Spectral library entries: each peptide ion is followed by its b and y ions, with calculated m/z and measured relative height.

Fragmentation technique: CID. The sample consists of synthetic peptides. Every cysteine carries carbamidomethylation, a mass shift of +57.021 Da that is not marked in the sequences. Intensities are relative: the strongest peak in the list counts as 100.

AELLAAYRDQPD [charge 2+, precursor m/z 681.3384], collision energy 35
201.087 / 1 "b2"
231.098 / 42 "y2"
314.171 / 7 "b3"
359.156 / 2 "y3"
427.255 / 6 "b4"
468.215 / 1 "y8^2"
474.183 / 3 "y4"
498.292 / 8 "b5"
524.757 / 5 "y9^2"
566.293 / 11 "b10^2"
569.329 / 14 "b6"
581.299 / 7 "y10^2"
614.820 / 11 "b11^2"
630.284 / 14 "y5"
645.820 / 3 "y11^2"
732.393 / 7 "b7"
793.348 / 19 "y6"
864.385 / 20 "y7"
888.494 / 7 "b8"
935.422 / 17 "y8"
1003.521 / 5 "b9"
1048.506 / 6 "y9"
1131.579 / 100 "b10"

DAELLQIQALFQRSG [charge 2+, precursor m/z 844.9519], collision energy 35
316.114 / 3 "b3"
319.172 / 11 "y3"
429.198 / 13 "b4"
447.231 / 21 "y4"
542.282 / 19 "b5"
574.315 / 4 "y10^2"
594.299 / 79 "y5"
630.857 / 3 "y11^2"
670.341 / 20 "b6"
687.399 / 6 "y12^2"
707.383 / 33 "y6"
751.920 / 11 "y13^2"
763.920 / 100 "b13^2"
778.421 / 40 "y7"
783.425 / 45 "b7"
787.438 / 4 "y14^2"
807.436 / 59 "b14^2"
906.479 / 48 "y8"
911.483 / 21 "b8"
982.520 / 33 "b9"
1019.563 / 29 "y9"
1095.604 / 66 "b10"
1147.622 / 32 "y10"
1242.673 / 29 "b11"
1260.706 / 15 "y11"
1370.731 / 11 "b12"
1373.790 / 3 "y12"

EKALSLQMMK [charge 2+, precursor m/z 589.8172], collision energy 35
258.145 / 7 "b2"
329.182 / 14 "b3"
409.194 / 14 "y3"
442.266 / 14 "b4"
525.296 / 29 "y9^2"
537.252 / 14 "y4"
650.336 / 21 "y5"
737.368 / 71 "y6"
850.453 / 43 "y7"
921.490 / 100 "y8"
1032.522 / 14 "b9"

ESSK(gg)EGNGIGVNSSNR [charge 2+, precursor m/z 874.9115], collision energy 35
289.162 / 2 "y2"
376.194 / 6 "y3"
463.226 / 19 "y4"
546.252 / 3 "b4"
577.269 / 55 "y5"
675.294 / 7 "b5"
676.337 / 11 "y6"
723.358 / 13 "y13^2"
730.834 / 1 "b14^2"
732.316 / 3 "b6"
733.359 / 100 "y7"
766.874 / 22 "y14^2"
810.390 / 7 "y15^2"
846.359 / 19 "b7"
903.380 / 42 "b8"
1016.464 / 20 "b9"
1017.507 / 14 "y10"
1073.486 / 2 "b10"
1074.529 / 48 "y11"
1172.554 / 13 "b11"
1203.571 / 18 "y12"
1286.597 / 6 "b12"
1373.629 / 2 "b13"
1460.661 / 2 "b14"
1574.704 / 2 "b15"